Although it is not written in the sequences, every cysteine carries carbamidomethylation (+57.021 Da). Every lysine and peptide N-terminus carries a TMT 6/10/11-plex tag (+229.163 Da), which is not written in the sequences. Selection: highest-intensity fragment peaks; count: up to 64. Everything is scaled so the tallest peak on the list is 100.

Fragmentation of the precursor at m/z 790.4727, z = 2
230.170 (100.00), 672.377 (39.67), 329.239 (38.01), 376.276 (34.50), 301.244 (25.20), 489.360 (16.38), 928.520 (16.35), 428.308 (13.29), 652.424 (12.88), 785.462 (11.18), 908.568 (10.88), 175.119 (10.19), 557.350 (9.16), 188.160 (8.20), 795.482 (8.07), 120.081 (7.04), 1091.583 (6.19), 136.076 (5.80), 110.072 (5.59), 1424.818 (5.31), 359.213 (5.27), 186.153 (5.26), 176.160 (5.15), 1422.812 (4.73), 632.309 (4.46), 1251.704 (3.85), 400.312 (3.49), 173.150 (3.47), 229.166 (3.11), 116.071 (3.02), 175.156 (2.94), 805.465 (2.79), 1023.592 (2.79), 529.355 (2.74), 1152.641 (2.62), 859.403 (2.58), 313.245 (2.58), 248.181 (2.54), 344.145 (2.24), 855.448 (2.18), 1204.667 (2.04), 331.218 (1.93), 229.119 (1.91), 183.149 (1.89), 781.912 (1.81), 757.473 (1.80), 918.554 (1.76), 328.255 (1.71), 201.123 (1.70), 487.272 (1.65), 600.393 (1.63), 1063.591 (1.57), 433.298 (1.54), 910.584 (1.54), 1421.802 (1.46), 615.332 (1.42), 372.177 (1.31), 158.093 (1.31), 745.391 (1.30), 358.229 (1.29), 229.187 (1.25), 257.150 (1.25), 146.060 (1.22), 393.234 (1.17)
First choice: VVEDIE[Methyl]YLK
P(correct): 90%
Next best: none close
Molecular formula: C68[13C]8H124N12[15N]2O21 | Monoisotopic mass: 1578.9275 Da | Precursor mass error: +2.1 ppm | Explained intensity: 77% | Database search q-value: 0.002 | From protein: NADH dehydrogenase [ubiquinone] 1 alpha subcomplex subunit 10, mitochondrial (Ndufa10, Q99LC3) | Residues: 269-277
What each peak is:
136.076 → Imm-Y
201.123 → internal VE-CO
229.119 → internal VE
230.170 → whole tag
257.150 → internal IE[Methyl]
301.244 → a1
329.239 → b1
344.145 → internal VED
372.177 → internal DIE[Methyl]
376.276 → y1
400.312 → a2
428.308 → b2
489.360 → y2
529.355 → a3
557.350 → b3
652.424 → y3
672.377 → b4
785.462 → b5
795.482 → y4
908.568 → y5
928.520 → b6
1023.592 → y6
1063.591 → a7
1091.583 → b7
1152.641 → y7
1204.667 → b8
1251.704 → y8

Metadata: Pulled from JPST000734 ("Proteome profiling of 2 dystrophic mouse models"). Taxon: Mus musculus. Recorded for this sample: strain: C57BL/6 background; material: tibialis anterior muscle; health: mixed: healthy and Duchenne muscular dystrophy models; multiplexed genotypes: wild type, mdx, mdx52 (3 mice each); fraction: IEF fraction 41. Protease: trypsin. The fragmentation method was HCD, and the measurements were made on Q Exactive.